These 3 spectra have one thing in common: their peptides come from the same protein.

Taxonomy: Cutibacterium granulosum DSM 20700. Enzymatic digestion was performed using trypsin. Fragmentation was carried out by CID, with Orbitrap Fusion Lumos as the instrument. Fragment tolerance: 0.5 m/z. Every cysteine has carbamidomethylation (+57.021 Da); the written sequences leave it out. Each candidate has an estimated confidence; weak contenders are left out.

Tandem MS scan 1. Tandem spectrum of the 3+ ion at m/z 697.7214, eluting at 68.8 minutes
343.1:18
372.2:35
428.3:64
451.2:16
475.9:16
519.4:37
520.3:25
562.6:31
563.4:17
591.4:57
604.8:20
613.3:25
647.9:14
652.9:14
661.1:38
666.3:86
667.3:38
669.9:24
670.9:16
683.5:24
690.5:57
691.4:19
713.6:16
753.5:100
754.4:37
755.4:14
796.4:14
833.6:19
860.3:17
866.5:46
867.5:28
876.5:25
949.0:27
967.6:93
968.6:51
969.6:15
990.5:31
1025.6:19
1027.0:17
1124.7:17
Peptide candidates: {"AVGDKVILDNVTLSFFPGAK": 0.99}
Ion assignments:
343.1:18 ?
372.2:35 y4
428.3:64 ?
451.2:16 ?
475.9:16 ?
519.4:37 y5
520.3:25 ?
562.6:31 b11++
563.4:17 ?
591.4:57 ?
604.8:20 ?
613.3:25 b12++
647.9:14 ?
652.9:14 ?
661.1:38 b13-H2O++
666.3:86 y6
667.3:38 y6 isotope
669.9:24 b13++
670.9:16 ?
683.5:24 b7
690.5:57 ?
691.4:19 ?
713.6:16 b14++
753.5:100 y7
754.4:37 y7 isotope
755.4:14 ?
796.4:14 b8
833.6:19 ?
860.3:17 b16++
866.5:46 y8
867.5:28 y8 isotope
876.5:25 ?
949.0:27 ?
967.6:93 y9
968.6:51 y9 isotope
969.6:15 ?
990.5:31 ?
1025.6:19 b10
1027.0:17 ?
1124.7:17 b11

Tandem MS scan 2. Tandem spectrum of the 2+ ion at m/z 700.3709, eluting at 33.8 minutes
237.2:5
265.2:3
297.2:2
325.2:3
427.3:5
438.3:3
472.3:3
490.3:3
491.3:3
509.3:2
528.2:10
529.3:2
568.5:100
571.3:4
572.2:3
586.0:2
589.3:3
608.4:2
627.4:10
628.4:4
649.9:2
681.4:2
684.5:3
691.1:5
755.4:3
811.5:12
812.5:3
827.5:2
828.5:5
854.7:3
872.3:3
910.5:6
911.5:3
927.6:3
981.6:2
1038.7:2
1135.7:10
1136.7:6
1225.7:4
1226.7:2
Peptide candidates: {"TYPGAVLAVTHDR": 0.99}
Ion assignments:
237.2:5 a2
265.2:3 b2
297.2:2 ?
325.2:3 ?
427.3:5 y3
438.3:3 ?
472.3:3 b5-H2O
490.3:3 b5
491.3:3 ?
509.3:2 ?
528.2:10 y4
529.3:2 y4 isotope
568.5:100 y11++
571.3:4 b6-H2O
572.2:3 ?
586.0:2 ?
589.3:3 b6
608.4:2 ?
627.4:10 y5
628.4:4 y5 isotope
649.9:2 y12++
681.4:2 y6-NH3
684.5:3 b7-H2O
691.1:5 ?
755.4:3 b8-H2O
811.5:12 y7
812.5:3 y7 isotope
827.5:2 ?
828.5:5 ?
854.7:3 ?
872.3:3 ?
910.5:6 y8
911.5:3 y8 isotope
927.6:3 ?
981.6:2 y9
1038.7:2 y10
1135.7:10 y11
1136.7:6 y11 isotope
1225.7:4 b12
1226.7:2 b12 isotope

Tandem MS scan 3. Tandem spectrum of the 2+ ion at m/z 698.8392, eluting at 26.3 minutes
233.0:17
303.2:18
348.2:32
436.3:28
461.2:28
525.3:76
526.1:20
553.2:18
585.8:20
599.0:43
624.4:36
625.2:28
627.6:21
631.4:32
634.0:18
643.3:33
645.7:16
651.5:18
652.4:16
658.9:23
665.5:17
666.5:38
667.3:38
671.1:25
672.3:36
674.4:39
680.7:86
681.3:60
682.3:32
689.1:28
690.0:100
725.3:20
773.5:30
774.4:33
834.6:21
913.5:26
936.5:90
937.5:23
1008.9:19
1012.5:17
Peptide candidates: {"AEFIYTM[+15.9949]HNVR": 0.99}
Ion assignments:
233.0:17 ?
303.2:18 ?
348.2:32 b3
436.3:28 ?
461.2:28 b4
525.3:76 y4
526.1:20 ?
553.2:18 ?
585.8:20 ?
599.0:43 y9++
624.4:36 b5
625.2:28 ?
627.6:21 ?
631.4:32 ?
634.0:18 ?
643.3:33 ?
645.7:16 ?
651.5:18 ?
652.4:16 ?
658.9:23 ?
665.5:17 ?
666.5:38 ?
667.3:38 ?
671.1:25 ?
672.3:36 y5
674.4:39 ?
680.7:86 ?
681.3:60 ?
682.3:32 ?
689.1:28 ?
690.0:100 precursor-H2O++
725.3:20 b6
773.5:30 y6
774.4:33 ?
834.6:21 ?
913.5:26 ?
936.5:90 y7
937.5:23 y7 isotope
1008.9:19 ?
1012.5:17 ?

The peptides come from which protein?
Energy-dependent translational throttle protein EttA (ettA, U1F9B2).

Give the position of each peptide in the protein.
AEFIYTMHNVR (2-12), AVGDKVILDNVTLSFFPGAK (14-33), TYPGAVLAVTHDR (206-218).

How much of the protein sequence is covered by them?
The peptides include 44 of the 561 residues of the protein (8%).